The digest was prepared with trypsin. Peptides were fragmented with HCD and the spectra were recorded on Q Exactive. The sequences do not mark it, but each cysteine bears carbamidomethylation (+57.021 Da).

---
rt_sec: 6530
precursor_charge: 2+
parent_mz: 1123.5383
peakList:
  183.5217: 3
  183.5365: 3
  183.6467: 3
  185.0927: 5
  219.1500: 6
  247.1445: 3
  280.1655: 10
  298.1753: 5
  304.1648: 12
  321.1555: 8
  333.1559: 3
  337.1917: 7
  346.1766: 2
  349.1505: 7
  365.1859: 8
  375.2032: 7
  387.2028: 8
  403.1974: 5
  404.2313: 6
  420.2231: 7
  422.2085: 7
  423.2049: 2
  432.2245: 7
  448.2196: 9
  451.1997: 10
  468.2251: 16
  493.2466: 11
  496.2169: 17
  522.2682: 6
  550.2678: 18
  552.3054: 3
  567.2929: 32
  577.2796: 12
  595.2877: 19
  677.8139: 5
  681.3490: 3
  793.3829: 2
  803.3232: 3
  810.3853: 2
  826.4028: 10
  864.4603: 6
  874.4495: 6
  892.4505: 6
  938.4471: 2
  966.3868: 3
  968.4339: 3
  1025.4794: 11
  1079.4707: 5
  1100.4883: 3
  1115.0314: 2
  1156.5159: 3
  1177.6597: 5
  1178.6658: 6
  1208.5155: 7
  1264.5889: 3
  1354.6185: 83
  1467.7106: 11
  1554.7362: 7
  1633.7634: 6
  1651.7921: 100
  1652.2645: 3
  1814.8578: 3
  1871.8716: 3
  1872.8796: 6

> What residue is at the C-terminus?
It is lysine (K).

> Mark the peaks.
y4 (552.3054), y5 (681.3490), y6 (810.3853), y7 (938.4471), y8 (1025.4794), y9 (1156.5159), y11 (1354.6185), y11++ (677.8139), y12 (1467.7106), y13 (1554.7362), y14 (1651.7921), y14++ (826.4028), y15 (1814.8578), y16 (1871.8716), b2 (247.1445), b3 (304.1648), b4 (375.2032), b5 (432.2245), b6 (595.2877), b9 (892.4505), y14-H2O (1633.7634), b6-H2O (577.2796), b9-H2O (874.4495), a2 (219.1500), a5 (404.2313), a6 (567.2929), a9 (864.4603), precursor-NH3++ (1115.0314), int PS (185.0927), int PSL-H2O (280.1655), int PSL (298.1753), int FGAG (333.1559), int GAGY (349.1505), y16 isotope (1872.8796)

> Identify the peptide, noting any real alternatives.
VFGAGYPSLPTMSQEEYLEK
Reliability: confident, 99%
Runners-up: none found